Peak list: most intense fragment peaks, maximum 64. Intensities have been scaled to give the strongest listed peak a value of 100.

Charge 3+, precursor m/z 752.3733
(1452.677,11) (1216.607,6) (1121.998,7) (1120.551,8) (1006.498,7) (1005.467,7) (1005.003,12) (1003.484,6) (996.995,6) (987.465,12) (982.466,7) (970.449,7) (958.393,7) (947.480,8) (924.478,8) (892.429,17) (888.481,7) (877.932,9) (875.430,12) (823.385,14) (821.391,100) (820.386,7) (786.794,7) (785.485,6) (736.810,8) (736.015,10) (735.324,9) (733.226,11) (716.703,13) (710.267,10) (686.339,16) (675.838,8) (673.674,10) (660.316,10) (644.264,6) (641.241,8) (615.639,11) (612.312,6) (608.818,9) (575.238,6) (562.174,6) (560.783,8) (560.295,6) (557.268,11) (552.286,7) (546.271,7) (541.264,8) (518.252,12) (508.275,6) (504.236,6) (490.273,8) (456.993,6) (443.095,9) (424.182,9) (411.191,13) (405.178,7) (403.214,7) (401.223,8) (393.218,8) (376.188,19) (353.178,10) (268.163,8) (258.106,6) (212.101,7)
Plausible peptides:
#1 VFEQISTSFPNLAPEGHPER	90%
PTMs: none | Matched intensity: 33% | Backbone bonds with an ion: 6 of 19 | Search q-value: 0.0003 | Source protein: Nesprin-2 (Syne2, Q6ZWQ0) | Position in protein: 3588-3607 | Taxon: Mus musculus | Measured neutral mass: 2254.098 Da
Annotation:
821.391	y(7)
376.188	b(3)
892.429	b(8)
686.339	b(6)-H2O
411.191	y(7)++
1005.003	y(18)++
875.430	b(8)-NH3
608.818	y(11)++
405.178	FEQ internal
504.236	b(4)
1216.607	y(11)

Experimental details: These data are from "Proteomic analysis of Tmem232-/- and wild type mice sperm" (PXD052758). The sample analysed here came from Mus musculus. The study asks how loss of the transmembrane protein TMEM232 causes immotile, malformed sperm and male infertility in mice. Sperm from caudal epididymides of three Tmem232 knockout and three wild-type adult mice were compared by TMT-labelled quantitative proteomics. Experimental condition: material: sperm from caudal epididymis; time: 8 weeks old; multiplexed genotypes: Tmem232 knockout and wild type. Proteins were subjected to digestion with trypsin. The peptides were measured on timsTOF Pro. The peak lists were processed by MaxQuant, which moves fragments of known charge to their 1+ m/z.